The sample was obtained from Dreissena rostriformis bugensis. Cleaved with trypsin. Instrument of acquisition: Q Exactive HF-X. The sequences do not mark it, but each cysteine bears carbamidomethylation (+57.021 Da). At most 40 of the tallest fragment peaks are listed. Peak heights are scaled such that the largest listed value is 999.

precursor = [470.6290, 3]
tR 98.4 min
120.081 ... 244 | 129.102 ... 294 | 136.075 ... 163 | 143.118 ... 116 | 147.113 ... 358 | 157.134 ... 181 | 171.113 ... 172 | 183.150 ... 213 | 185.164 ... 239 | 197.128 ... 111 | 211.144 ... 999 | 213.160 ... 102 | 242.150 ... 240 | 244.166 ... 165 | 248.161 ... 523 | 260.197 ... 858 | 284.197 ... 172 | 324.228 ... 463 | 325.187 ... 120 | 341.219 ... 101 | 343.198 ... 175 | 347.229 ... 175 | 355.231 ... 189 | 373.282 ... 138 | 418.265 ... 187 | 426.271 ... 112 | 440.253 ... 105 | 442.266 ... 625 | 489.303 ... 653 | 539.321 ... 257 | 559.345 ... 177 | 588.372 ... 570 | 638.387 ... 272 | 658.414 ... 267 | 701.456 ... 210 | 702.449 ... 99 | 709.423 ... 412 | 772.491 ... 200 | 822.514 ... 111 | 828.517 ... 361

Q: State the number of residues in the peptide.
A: Length: 14 residues.

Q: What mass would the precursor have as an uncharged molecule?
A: It is 1408.865 Da, since (m/z − 1.00728) × 3 gives that value.

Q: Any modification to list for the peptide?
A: No reportable modification.

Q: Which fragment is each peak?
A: 129.102 is y_1-H2O; 143.118 is int. VA-CO; 147.113 is y_1; 171.113 is int. VA; 185.164 is int. LV-CO; 197.128 is int. VP; 213.160 is int. LV; 242.150 is int. VAA; 248.161 is y_2; 284.197 is int. VAL; 325.187 is b_3-H2O; 341.219 is int. VAAV; 343.198 is b_3; 347.229 is y_3; 418.265 is y_4; 442.266 is b_4; 489.303 is y_5; 539.321 is b_5; 588.372 is y_6; 638.387 is b_6; 701.456 is y_7; 709.423 is b_7; 772.491 is y_8; 822.514 is b_8

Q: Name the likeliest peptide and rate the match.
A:
  DKVVPVALVAAVTK (very strong)

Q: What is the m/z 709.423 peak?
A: The peak at m/z 709.423 is assigned to b_7, which represents the first 7 residues (DKVVPVA), charge 1+.

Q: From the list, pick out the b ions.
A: b3, b4, b5, b6, b7 and b8.

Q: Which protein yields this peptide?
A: SIS domain-containing protein (DPMN_082898, A0A9D4BHW7, Dreissena polymorpha), residues 533 to 546.